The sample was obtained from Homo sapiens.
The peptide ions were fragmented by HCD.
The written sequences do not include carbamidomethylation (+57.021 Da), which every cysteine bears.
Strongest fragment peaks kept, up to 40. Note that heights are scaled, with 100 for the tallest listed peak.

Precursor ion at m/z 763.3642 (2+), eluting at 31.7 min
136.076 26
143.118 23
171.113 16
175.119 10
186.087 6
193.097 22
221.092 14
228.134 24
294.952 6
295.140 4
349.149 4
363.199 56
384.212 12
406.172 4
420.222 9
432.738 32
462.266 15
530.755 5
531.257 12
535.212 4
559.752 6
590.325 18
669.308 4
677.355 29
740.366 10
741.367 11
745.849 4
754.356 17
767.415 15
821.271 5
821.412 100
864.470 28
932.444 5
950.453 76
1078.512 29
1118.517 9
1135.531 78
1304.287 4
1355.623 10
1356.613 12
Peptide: GIGYGQEGSSGAVSTR [firm, 99%]
Calculated monoisotopic mass: 1524.7168 Da | Share of listed intensity explained: 77% | Measured neutral mass: 1524.714 Da
Fragment assignments:
  136.08 imm Y
  143.12 a2
  171.11 b2
  175.12 y1
  186.09 internal GQ
  193.10 internal GY-CO
  221.09 internal GY
  228.13 b3
  349.15 internal YGQ
  363.20 y3
  406.17 internal GYGQ
  462.27 y4
  530.76 y11-H2O²⁺
  559.75 y12-NH3²⁺
  590.33 y6
  669.31 y14-H2O²⁺
  677.36 y7
  754.36 p-H2O²⁺
  821.41 y9
  932.44 y10-H2O
  950.45 y10
  1078.51 y11
  1135.53 y12
  1355.62 y14